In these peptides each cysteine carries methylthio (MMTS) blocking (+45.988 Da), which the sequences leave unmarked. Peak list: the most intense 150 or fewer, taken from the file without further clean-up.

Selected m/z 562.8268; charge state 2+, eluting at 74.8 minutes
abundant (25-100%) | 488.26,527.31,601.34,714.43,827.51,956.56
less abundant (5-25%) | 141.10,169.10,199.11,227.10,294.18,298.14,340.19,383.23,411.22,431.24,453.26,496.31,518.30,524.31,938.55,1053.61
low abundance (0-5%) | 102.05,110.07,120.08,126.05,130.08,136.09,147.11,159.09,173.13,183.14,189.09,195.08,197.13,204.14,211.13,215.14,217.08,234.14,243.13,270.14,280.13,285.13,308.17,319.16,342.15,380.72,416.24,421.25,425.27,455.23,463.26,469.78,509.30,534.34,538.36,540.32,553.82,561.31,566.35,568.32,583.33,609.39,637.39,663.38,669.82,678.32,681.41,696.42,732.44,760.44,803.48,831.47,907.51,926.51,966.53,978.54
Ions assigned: imm E at 102.05; imm H at 110.07; imm F at 120.08; a(2) at 141.10; y(1) at 147.11; b(2) at 169.10; PE internal at 227.10; EL internal at 243.13; a(3) at 270.14; b(3)-H2O at 280.13; HF internal at 285.13; y(2) at 294.18; b(3) at 298.14; LGH internal at 308.17; PEL internal at 340.19; a(4) at 383.23; b(4) at 411.22; b(8)²⁺ at 416.24; LLGH internal at 421.25; y(3) at 431.24; y(8)-H2O²⁺ at 469.78; y(4) at 488.26; a(5) at 496.31; y(9)-H2O²⁺ at 518.30; b(5) at 524.31; y(9)²⁺ at 527.31; p-H2O²⁺ at 553.82; PELLL internal at 566.35; y(5) at 601.34; a(6) at 609.39; b(6) at 637.39; y(6) at 714.43; a(8) at 803.48; y(7) at 827.51; b(8) at 831.47; y(8)-H2O at 938.55; y(8) at 956.56; b(9) at 978.54; y(9) at 1053.61
Top hit: APELLLGHFK
Conf.: 0.99
Calculated mass: 1123.6390 Da
Intensity explained: 86%
Backbone bonds with an ion: 9 of 9
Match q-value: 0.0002
Order not shown by the fragments: none

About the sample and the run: Sample origin: Paramecium triaurelia. Conditions of this sample: strain: 51; material: whole cells; time: about 1.5 h before onset of autogamy; extract: anti-FLAG immunoprecipitation. The proteins underwent trypsin digestion. The peptides were measured on LTQ Orbitrap Elite.